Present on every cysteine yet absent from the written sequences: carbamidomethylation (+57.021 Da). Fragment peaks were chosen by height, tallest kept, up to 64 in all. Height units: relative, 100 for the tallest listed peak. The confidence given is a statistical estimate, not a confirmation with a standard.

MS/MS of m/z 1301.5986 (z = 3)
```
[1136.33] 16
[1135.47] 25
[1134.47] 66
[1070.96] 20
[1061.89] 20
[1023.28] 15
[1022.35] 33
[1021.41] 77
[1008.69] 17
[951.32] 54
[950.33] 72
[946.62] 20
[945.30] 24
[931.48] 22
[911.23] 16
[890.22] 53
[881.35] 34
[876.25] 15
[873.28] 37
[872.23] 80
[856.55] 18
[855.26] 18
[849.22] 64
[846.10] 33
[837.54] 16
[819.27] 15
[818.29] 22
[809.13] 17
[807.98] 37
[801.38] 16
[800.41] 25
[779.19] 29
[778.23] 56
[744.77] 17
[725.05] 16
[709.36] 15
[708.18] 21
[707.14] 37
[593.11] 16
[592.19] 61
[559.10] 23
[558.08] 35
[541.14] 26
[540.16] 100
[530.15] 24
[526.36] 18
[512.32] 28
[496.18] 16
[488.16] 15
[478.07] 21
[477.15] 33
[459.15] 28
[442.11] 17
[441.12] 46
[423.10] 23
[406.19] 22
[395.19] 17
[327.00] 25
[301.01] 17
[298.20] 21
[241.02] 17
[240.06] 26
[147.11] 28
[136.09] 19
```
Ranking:
#1 EQSNVANFPGHTGPISAISFSEN[+0.9840]GYYLATAADDACVK [0.60]
Measured neutral mass: 3901.774 Da
Annotated peaks: y1 at 147.11; y3 at 406.19; y4 at 477.15; y5 at 592.19; y6 at 707.14; y7 at 778.23; y8 at 849.22; y9 at 950.33; y10 at 1021.41; y11 at 1134.47; y16^2 at 881.35; b5 at 558.08; b8 at 890.22; b2-H2O at 240.06; b3-H2O at 327.00; b4-H2O at 441.12; b5-H2O at 540.16; a5 at 530.15; b4 or y4-H2O at 459.15; imm Y at 136.09; y5 isotope at 593.11; y6 isotope at 708.18; y7 isotope at 779.19; y9 isotope at 951.32; y10 isotope at 1022.35; y11 isotope at 1135.47

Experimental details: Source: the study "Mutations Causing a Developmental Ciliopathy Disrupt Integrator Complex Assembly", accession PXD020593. Organisms in this study: Drosophila melanogaster and Homo sapiens. Digestion of the proteins employed trypsin. Instrument of acquisition: Orbitrap Fusion. The fragment scans are low resolution (about ±0.5 m/z).